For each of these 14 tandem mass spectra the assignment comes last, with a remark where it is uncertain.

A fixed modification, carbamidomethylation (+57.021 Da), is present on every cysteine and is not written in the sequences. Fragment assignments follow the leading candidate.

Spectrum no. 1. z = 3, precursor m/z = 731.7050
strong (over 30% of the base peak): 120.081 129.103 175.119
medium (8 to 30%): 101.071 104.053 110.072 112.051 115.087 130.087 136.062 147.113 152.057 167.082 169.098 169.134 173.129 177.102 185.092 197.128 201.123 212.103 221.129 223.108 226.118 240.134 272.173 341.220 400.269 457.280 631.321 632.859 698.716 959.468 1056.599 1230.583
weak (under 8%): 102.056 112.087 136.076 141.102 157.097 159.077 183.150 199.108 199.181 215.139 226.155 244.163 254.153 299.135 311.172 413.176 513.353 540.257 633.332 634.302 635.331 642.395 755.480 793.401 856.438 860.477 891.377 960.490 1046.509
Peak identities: none made
Leading candidate: not identified

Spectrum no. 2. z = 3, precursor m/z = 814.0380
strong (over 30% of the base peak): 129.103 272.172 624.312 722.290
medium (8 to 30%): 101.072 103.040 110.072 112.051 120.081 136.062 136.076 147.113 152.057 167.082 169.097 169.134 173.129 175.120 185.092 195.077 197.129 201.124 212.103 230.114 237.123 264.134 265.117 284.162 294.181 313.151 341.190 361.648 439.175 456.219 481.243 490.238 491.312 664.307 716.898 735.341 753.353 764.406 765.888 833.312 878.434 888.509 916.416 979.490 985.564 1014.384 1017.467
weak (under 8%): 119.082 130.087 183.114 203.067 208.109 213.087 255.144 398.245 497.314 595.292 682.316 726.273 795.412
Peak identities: {"imm(Q)": 101.072, "imm(Y)": 136.076, "PA internal": 169.097, "SI-CO internal": 173.129, "y1": 175.120, "SI-H2O internal": 183.114, "SI internal": 201.124, "TQ-H2O internal": 212.103, "TQ internal": 230.114, "TY-CO internal": 237.123, "y2-NH3": 255.144, "y5-H3PO4++": 264.134, "TY internal": 265.117, "y2": 272.172, "y3-H3PO4": 341.190, "y6++": 361.648, "b4-H3PO4": 398.245, "y3": 439.175, "y4-H3PO4": 456.219, "b9-H2O++": 490.238, "b5-H3PO4": 497.314, "b5": 595.292, "y6-H3PO4": 624.312, "b6-H2O": 664.307, "b6": 682.316, "y6": 722.290, "y7-H3PO4": 753.353, "b7": 795.412, "y7-H2O": 833.312, "b8-H2O": 878.434, "y8-H3PO4": 916.416, "b9-H2O": 979.490, "y8": 1014.384, "y9-H3PO4": 1017.467}
Leading candidate: KSS[Phospho]IVSITTVTQTYEPADS[Phospho]PR
Est. probability: 50%
Close rivals: KS[Phospho]SIVSITTVTQTYEPADS[Phospho]PR - 45%
The fragments leave the site open.

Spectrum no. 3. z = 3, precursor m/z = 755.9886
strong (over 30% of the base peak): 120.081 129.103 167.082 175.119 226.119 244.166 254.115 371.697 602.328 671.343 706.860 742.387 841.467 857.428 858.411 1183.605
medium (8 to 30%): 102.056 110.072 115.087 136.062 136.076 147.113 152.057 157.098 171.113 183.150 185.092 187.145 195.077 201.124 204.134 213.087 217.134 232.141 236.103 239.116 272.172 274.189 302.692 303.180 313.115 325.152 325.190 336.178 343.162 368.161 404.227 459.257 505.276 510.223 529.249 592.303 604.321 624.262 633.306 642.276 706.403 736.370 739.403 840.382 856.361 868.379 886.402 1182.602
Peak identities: none made
Leading candidate: no reliable match

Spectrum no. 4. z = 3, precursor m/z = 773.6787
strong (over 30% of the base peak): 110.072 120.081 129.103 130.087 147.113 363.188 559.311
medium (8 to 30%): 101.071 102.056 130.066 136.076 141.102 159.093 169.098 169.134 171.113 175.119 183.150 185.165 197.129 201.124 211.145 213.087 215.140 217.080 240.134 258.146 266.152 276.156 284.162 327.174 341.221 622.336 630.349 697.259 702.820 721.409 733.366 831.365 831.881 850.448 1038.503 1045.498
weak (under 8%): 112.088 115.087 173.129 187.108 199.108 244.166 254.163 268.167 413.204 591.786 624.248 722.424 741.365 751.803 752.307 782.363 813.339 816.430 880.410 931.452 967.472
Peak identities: none made
Leading candidate: unknown

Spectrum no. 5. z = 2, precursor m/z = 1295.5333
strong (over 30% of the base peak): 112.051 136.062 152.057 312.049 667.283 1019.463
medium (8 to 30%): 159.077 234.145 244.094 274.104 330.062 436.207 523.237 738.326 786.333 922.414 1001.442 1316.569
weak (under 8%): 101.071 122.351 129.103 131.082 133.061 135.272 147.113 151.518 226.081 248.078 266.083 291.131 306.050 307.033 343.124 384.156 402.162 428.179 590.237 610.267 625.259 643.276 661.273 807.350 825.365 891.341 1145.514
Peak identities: none made
Leading candidate: none found

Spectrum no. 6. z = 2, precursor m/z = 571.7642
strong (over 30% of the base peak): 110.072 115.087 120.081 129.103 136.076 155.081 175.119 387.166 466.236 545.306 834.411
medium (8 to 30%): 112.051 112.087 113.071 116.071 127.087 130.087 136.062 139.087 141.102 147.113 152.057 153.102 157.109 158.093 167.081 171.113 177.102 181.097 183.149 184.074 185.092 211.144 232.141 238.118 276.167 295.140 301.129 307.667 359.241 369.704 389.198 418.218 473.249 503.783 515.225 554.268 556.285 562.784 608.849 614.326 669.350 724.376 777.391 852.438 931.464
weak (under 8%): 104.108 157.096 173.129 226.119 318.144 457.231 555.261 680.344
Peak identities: {"imm(R-NH3)": 112.087, "PG-CO internal": 127.087, "imm(Y)": 136.076, "PG internal": 155.081, "y1-H2O": 157.109, "y1-NH3": 158.093, "y1": 175.119, "a2": 183.149, "b2": 211.144, "y2": 276.167, "y6-H3PO4++": 307.667, "PGY internal": 318.144, "y7-H3PO4++": 389.198, "y9-H3PO4++": 466.236, "y9++": 515.225, "y5": 545.306, "y6-H3PO4": 614.326, "y7-H3PO4": 777.391, "y8-H3PO4": 834.411, "y9-H3PO4": 931.464}
Leading candidate: IPGYS[Phospho]PATTR
Est. probability: 99%
Calculated monoisotopic mass: 1141.5169 Da
Mass error: -2.7 ppm
Share of listed intensity explained: 49%

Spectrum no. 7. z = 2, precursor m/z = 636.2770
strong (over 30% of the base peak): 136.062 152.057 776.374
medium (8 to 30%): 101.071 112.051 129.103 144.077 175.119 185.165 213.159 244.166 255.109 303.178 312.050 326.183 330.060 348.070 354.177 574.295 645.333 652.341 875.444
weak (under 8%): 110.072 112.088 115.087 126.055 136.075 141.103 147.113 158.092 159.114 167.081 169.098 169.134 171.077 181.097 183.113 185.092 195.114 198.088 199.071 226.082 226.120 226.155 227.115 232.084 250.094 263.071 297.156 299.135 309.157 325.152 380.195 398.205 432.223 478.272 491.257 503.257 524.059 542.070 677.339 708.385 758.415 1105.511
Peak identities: {"imm(Q)": 101.071, "imm(R-NH3)": 112.088, "y1-NH3": 158.092, "b2-H3PO4": 171.077, "y1": 175.119, "b3-H3PO4": 299.135, "y2": 303.178, "b4-H3PO4": 398.205, "y3": 432.223, "y4": 503.257, "y5": 574.295, "y6": 645.333, "y7": 776.374, "y8": 875.444}
Leading candidate: TS[Phospho]QVMAAAEQR
Est. probability: 75%
Close rivals: T[Phospho]SQVMAAAEQR - 25%
The fragments leave the site open.

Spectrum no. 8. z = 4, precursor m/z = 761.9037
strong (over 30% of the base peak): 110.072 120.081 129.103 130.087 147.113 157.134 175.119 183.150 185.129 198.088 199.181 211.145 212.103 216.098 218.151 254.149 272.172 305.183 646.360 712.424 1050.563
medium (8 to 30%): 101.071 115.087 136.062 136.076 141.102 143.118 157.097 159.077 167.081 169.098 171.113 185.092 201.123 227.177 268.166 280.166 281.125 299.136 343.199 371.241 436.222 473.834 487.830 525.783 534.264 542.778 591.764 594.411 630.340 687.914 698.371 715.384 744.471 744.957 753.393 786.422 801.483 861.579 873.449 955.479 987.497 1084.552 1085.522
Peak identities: none made
Leading candidate: not identified

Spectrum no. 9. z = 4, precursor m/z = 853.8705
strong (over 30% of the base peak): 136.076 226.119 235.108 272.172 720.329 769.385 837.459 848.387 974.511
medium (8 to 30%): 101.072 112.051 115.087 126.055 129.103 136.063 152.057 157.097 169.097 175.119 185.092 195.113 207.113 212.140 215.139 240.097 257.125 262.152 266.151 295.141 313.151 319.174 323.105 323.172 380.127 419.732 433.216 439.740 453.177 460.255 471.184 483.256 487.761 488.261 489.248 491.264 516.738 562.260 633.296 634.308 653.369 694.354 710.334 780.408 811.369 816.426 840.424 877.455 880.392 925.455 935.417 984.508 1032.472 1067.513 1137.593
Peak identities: none made
Leading candidate: no reliable match

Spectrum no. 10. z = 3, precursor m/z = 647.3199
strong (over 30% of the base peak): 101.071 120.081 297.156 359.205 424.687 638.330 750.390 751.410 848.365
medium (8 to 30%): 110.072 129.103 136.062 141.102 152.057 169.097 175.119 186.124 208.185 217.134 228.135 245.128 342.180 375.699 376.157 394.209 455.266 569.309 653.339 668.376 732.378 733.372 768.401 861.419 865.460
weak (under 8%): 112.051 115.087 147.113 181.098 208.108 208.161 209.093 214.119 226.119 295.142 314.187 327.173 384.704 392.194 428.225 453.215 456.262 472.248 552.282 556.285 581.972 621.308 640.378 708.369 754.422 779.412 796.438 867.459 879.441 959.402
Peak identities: {"imm(Q)": 101.071, "imm(F)": 120.081, "a2": 141.102, "b2": 169.097, "y1": 175.119, "NV-CO internal": 186.124, "NV internal": 214.119, "QP internal": 226.119, "LN internal": 228.135, "y2-NH3": 245.128, "b3": 297.156, "y6-H3PO4++": 327.173, "y3-NH3": 342.180, "y3": 359.205, "y7-H3PO4++": 375.699, "y6++": 376.157, "b4": 394.209, "y7++": 424.687, "y4-H3PO4": 428.225, "PPFL internal": 455.266, "PPFL internal M+1": 456.262, "y5-H3PO4": 556.285, "PPFLN internal": 569.309, "b6-NH3": 621.308, "b6": 638.330, "y6-H3PO4": 653.339, "PPFLNV internal": 668.376, "y7-H3PO4": 750.390, "b7": 751.410, "y7": 848.365, "b8": 865.460, "y8-NH3": 959.402}
Leading candidate: PAQPPFLNVQPPQS[Phospho]PSR
Est. probability: 99%
Calculated monoisotopic mass: 1938.9353 Da
Mass error: +1.3 ppm
Share of listed intensity explained: 76%

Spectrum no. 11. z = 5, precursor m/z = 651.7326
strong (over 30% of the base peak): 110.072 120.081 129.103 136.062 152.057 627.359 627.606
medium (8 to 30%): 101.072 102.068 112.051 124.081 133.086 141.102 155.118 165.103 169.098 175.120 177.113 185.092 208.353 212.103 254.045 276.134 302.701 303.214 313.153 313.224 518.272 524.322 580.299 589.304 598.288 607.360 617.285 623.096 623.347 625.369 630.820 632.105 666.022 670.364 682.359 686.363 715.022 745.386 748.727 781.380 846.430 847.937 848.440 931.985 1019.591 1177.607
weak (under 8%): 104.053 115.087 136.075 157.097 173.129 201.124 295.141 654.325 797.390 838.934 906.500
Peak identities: none made
Leading candidate: no reliable match

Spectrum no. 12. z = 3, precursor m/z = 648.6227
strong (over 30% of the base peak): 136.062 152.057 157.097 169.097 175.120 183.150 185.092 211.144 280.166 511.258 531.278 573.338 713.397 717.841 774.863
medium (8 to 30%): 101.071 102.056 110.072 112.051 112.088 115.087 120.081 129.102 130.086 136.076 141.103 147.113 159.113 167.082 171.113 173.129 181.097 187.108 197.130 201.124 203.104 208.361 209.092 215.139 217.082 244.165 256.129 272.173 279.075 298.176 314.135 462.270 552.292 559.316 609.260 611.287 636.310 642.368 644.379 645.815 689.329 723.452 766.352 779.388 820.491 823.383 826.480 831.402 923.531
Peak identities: {"imm(R-NH3)": 112.088, "imm(Y)": 136.076, "a2": 157.097, "b2-H2O": 167.082, "y1": 175.120, "b2": 185.092, "y5++": 280.166, "b3": 298.176, "y4": 462.270, "y10-H3PO4++": 531.278, "y5": 559.316, "y13-H3PO4++": 645.815, "y14-H3PO4++": 689.329, "y15-H3PO4++": 717.841, "y16-H3PO4++": 774.863, "y17-H3PO4++": 831.402}
Leading candidate: SPINGSGGDGGYRS[Phospho]PSLSR
Est. probability: 90%
Close rivals: SPINGSGGDGGYRSPS[Phospho]LSR - 5%
The fragments leave the site open.
Calculated monoisotopic mass: 1942.8534 Da
Mass error: -3.7 ppm
Share of listed intensity explained: 38%

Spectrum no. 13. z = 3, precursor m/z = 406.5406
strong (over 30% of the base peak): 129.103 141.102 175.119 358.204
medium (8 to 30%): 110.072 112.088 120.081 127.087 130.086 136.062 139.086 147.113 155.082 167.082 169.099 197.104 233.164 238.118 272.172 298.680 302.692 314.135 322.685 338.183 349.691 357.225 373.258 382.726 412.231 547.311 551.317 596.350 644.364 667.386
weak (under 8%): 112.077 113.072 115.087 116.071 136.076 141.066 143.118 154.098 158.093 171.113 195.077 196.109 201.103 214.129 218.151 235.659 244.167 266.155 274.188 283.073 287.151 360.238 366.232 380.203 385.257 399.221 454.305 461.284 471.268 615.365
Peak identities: {"imm(R-NH3)": 112.088, "y1-NH3": 158.093, "y1": 175.119, "y4++": 235.659, "y2": 274.188, "y6-H3PO4++": 298.680, "b4-H2O": 338.183, "y3": 373.258, "y8-H3PO4++": 382.726, "y6-H3PO4": 596.350, "y7-H3PO4": 667.386}
Leading candidate: QAVGPAGS[Phospho]PVVR
Est. probability: 99%
Calculated monoisotopic mass: 1216.5965 Da
Mass error: +2.8 ppm
Share of listed intensity explained: 20%

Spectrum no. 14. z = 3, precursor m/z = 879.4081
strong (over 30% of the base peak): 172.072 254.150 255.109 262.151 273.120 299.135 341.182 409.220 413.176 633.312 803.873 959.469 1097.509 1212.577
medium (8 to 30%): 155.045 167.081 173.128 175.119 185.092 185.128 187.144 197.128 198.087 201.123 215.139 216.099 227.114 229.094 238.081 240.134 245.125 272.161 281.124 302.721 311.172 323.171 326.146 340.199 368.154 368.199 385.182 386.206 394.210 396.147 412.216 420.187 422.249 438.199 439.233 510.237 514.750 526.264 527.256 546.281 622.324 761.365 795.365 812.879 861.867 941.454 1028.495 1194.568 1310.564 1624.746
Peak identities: {"b2-NH3": 155.045, "PS-H2O internal": 167.081, "b2": 172.072, "SI-CO internal": 173.128, "y1": 175.119, "PS internal": 185.092, "LA internal": 185.128, "TL-CO internal": 187.144, "VP internal": 197.128, "NT-H2O internal": 198.087, "SI internal": 201.123, "TL internal": 215.139, "NT internal": 216.099, "NN internal": 229.094, "a3": 245.125, "LAS-H2O internal": 254.150, "b3-H2O": 255.109, "y2": 262.151, "LAS internal": 272.161, "b3": 273.120, "PSN-H2O internal": 281.124, "PSN internal": 299.135, "NNP internal": 326.146, "b4": 386.206, "y3": 409.220, "PSNN internal": 413.176, "b5-H2O": 439.233, "PSNNP internal": 510.237, "y9-H3PO4++": 514.750, "b6-H2O": 526.264, "y4": 546.281, "y5": 633.312, "y6": 761.365, "y15-H3PO4++": 812.879, "y15++": 861.867, "y8-H2O": 941.454, "y8": 959.469, "y9-H3PO4": 1028.495, "y11": 1310.564, "y15-H3PO4": 1624.746}
Leading candidate: GNTLASIASVPSNNPSS[Phospho]PTQSHFSR
Est. probability: 98%
Calculated monoisotopic mass: 2635.2028 Da
Mass error: -0.1 ppm
Share of listed intensity explained: 67%

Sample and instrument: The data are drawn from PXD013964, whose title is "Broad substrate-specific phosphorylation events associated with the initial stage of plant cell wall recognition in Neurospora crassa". The sample derives from Neurospora crassa. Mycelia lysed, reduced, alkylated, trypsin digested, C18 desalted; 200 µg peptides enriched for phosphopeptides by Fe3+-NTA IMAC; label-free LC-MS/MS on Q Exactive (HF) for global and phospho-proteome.